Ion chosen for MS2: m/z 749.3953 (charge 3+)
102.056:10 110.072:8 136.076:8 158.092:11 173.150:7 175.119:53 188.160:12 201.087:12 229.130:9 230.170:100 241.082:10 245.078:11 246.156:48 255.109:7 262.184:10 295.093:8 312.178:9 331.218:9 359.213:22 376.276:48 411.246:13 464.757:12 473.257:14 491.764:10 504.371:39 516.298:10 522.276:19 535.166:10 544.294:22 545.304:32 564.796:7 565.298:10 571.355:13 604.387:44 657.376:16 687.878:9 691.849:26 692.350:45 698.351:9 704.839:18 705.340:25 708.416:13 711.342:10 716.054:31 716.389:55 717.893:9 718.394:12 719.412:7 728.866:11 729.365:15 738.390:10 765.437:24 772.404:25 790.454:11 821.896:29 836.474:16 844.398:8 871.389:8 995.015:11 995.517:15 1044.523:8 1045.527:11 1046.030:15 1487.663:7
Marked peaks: 376.28 [y1 +K[+229.1629]], 604.39 [y2 +K[+100.0160]], 719.41 [y3 +D], 790.45 [y4 +A], 359.21 [b1 +[+229.1629]-E], 473.26 [b2 +N], 544.29 [b3 +A], 657.38 [b4 +I], 772.40 [b5 +D], 464.76 [b6(2+) +R], 564.80 [b8(2+) +AE], 728.87 [b11(2+) +QAE], 821.90 [b13(2+) +AD], 491.76 [b7-NH3(2+)], 331.22 [a1], 516.30 [a3], 102.06 [imm E], 230.17 [whole tag], 565.30 [b8(2+) 13C], 729.37 [b11(2+) 13C]
Candidate: [+229.1629]-ENAIDRAEQAEADK[+100.0160]K[+229.1629] (tentative) or [+229.1629]-ENALDRAEQAEADK[+100.0160]K[+229.1629] (tentative)
I/L variants: identical fragment masses.

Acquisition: Species sampled: Mus musculus. The sample: strain: C57BL/6 background; material: tibialis anterior muscle; health: mixed: healthy and Duchenne muscular dystrophy models; time: 80 weeks of age; multiplexed genotypes: wild type, mdx, mdx52 (3 mice each); fraction: IEF fraction 24. Cleavage enzyme: trypsin. Fragmentation was carried out by HCD, with Q Exactive as the instrument.